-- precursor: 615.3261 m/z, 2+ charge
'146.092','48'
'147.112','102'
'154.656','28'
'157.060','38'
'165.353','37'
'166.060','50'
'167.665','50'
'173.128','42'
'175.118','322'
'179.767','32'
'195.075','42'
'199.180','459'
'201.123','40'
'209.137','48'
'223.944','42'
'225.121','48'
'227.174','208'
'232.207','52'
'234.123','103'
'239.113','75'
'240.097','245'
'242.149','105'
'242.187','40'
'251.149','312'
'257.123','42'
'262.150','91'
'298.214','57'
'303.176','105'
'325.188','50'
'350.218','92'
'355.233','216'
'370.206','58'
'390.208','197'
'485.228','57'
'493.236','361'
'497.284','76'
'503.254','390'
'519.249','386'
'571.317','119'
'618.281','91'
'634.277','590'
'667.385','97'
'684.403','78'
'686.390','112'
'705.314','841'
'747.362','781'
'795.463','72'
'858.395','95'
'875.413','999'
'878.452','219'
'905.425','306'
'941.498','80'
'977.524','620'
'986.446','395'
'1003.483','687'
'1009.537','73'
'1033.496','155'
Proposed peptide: LLQQLDEQSR (very strong, 99%)
PTMs: none; Formula: C51H88N16O19; Theoretical neutral mass: 1228.6412 Da; Explained intensity: 54%; Residues whose order the peaks leave open: none
Peak annotations:
'146.092','48' "?"
'147.112','102' "?"
'154.656','28' "?"
'157.060','38' "?"
'165.353','37' "?"
'166.060','50' "?"
'167.665','50' "?"
'173.128','42' "?"
'175.118','322' "y1+"
'179.767','32' "?"
'195.075','42' "?"
'199.180','459' "a2+"
'201.123','40' "?"
'209.137','48' "?"
'223.944','42' "?"
'225.121','48' "?"
'227.174','208' "b2+"
'232.207','52' "?"
'234.123','103' "?"
'239.113','75' "?"
'240.097','245' "?"
'242.149','105' "int LQ"
'242.187','40' "?"
'251.149','312' "?"
'257.123','42' "int QQ"
'262.150','91' "y2+"
'298.214','57' "?"
'303.176','105' "?"
'325.188','50' "?"
'350.218','92' "?"
'355.233','216' "b3+"
'370.206','58' "int LQQ"
'390.208','197' "y3+"
'485.228','57' "?"
'493.236','361' "y8-H2O++"
'497.284','76' "?"
'503.254','390' "?"
'519.249','386' "y4+"
'571.317','119' "?"
'618.281','91' "?"
'634.277','590' "y5+"
'667.385','97' "?"
'684.403','78' "?"
'686.390','112' "?"
'705.314','841' "?"
'747.362','781' "y6+"
'795.463','72' "?"
'858.395','95' "y7-NH3+"
'875.413','999' "y7+"
'878.452','219' "?"
'905.425','306' "?"
'941.498','80' "?"
'977.524','620' "?"
'986.446','395' "y8-NH3+"
'1003.483','687' "y8+"
'1009.537','73' "?"
'1033.496','155' "?"

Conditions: Source organism: Arabidopsis thaliana. The proteins had been digested by trypsin.